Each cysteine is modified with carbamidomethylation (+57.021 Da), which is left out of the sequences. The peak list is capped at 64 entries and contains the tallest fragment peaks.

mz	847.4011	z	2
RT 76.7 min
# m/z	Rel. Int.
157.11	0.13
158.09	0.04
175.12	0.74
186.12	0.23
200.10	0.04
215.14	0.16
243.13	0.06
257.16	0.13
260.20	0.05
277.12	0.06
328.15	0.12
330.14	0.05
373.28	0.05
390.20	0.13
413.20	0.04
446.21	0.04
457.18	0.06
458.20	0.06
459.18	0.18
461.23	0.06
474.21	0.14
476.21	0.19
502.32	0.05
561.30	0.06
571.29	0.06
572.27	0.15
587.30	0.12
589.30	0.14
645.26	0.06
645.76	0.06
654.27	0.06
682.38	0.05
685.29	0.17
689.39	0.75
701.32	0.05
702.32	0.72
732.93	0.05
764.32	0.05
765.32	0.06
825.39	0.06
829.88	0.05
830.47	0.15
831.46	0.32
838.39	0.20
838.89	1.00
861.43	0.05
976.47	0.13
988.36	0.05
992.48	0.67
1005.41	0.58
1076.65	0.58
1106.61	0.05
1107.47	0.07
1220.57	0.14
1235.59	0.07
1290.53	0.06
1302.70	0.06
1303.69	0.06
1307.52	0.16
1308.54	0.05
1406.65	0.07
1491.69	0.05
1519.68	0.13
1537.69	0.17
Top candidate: RMGEIDMGDTNSIVR
P(correct): 99%
Next best: none in contention
Molecular formula: C67H116N22O25S2
Monoisotopic mass: 1692.7923 Da
Share of listed intensity explained: 64%
Cleavages seen: 9 of 14
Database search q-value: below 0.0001
Protein: Tellurite resistance protein (SPO2986, Q5LP64)
Location: 48-62
Taxon: Ruegeria pomeroyi
Observed mass: 1692.788 Da
Explained peaks: 175.12 is y1; 689.39 is y6; 861.43 is y8; 992.48 is y9; 1220.57 is y11; 1406.65 is y13; 1537.69 is y14; 474.21 is b4; 587.30 is b5; 702.32 is b6; 1005.41 is b9; 1307.52 is b12; 654.27 is b12++; 1519.68 is b14; 157.11 is y1-H2O; 158.09 is y1-NH3; 257.16 is y2-NH3; 328.15 is b3-NH3; 457.18 is b4-NH3; 685.29 is b6-NH3; 988.36 is b9-NH3; 645.26 is b12-H2O++; 645.76 is b12-NH3++; 446.21 is a4; 1491.69 is a14; 838.39 is precursor-H2O++; 838.89 is precursor-NH3++

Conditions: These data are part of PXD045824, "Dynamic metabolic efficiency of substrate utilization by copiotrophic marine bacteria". The study's record names Alteromonas macleodii and Ruegeria pomeroyi DSS-3. Enzyme: trypsin. These spectra were measured on Orbitrap Fusion.